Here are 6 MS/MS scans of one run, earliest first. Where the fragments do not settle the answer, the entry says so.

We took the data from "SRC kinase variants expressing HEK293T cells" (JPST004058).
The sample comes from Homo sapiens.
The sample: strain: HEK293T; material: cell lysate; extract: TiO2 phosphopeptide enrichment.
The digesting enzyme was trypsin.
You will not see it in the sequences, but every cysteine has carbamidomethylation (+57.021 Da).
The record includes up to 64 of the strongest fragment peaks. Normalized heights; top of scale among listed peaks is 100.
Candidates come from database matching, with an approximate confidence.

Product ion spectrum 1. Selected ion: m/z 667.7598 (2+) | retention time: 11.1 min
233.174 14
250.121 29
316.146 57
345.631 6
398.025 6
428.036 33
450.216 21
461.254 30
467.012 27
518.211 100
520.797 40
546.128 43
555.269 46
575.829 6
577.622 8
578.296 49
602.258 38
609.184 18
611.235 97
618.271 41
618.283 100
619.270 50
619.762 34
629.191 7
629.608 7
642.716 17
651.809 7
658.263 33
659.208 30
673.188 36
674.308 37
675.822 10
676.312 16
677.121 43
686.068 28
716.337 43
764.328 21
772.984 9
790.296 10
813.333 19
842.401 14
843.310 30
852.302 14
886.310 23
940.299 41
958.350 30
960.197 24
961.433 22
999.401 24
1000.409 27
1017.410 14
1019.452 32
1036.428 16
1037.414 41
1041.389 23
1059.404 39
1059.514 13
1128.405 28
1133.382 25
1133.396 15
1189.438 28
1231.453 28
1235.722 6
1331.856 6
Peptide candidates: {"ARS(ph)PS(ph)PCPFR": "60%"}
Interpreted peaks: 658.263 is b6-H3PO4; 659.208 is b5; 676.312 is y5; 842.401 is y7-H3PO4; 843.310 is y6

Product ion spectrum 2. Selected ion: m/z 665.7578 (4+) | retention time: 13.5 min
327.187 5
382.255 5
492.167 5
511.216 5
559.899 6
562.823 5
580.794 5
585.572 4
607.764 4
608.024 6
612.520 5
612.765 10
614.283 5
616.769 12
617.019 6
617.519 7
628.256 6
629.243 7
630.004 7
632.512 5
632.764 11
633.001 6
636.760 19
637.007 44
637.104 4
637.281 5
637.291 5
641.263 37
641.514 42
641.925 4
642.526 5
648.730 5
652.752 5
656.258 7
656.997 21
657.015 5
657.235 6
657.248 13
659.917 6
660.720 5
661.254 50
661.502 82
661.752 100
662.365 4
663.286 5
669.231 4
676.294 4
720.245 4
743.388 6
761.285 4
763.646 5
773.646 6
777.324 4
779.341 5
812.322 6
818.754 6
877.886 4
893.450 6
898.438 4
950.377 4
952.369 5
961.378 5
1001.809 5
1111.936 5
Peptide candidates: unassigned

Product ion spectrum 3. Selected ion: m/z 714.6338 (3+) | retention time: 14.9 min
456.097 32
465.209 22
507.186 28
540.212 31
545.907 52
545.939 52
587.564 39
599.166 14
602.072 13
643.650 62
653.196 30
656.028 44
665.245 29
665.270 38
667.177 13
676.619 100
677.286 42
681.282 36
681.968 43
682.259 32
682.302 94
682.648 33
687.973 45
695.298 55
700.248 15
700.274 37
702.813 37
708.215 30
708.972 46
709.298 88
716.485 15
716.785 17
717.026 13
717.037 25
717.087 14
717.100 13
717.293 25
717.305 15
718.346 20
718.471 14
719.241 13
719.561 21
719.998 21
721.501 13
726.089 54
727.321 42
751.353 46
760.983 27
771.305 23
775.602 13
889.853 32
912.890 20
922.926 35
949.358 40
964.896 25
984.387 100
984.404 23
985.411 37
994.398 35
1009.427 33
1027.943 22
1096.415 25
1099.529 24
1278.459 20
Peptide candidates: not identified

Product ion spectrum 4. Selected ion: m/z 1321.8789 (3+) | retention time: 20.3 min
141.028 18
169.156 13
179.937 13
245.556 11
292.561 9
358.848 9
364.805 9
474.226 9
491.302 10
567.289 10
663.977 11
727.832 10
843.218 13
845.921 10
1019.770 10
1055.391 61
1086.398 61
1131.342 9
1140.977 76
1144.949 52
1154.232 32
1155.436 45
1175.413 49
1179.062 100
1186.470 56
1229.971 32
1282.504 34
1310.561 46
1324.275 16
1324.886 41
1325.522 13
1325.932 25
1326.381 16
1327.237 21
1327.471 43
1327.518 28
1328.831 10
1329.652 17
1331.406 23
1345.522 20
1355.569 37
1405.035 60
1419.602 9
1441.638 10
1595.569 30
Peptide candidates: none found

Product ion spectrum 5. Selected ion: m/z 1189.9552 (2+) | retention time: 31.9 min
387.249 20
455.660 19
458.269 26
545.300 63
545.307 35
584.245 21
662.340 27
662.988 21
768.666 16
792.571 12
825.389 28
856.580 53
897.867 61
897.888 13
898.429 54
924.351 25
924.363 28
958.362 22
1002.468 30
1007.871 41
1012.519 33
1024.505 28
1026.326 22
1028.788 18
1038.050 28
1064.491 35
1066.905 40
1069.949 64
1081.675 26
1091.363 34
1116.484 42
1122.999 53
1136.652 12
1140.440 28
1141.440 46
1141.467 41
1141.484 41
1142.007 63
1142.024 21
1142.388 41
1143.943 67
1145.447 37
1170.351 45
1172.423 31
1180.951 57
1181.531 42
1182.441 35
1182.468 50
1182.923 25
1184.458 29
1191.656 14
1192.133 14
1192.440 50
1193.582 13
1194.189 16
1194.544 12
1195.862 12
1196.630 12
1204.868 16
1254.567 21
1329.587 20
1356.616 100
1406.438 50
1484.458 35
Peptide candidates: unassigned

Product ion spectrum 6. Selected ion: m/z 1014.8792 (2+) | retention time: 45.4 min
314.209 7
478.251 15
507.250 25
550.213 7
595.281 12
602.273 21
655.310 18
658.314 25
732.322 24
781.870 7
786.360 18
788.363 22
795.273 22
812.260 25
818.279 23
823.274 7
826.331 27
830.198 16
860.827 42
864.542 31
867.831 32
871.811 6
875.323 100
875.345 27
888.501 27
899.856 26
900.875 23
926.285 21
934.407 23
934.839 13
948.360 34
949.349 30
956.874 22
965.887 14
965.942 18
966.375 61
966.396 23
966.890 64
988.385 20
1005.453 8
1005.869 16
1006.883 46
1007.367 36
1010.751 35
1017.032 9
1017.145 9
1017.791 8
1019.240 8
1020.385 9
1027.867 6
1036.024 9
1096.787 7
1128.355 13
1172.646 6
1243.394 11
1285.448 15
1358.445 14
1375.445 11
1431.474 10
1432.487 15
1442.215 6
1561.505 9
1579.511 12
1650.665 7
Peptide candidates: no peptide assigned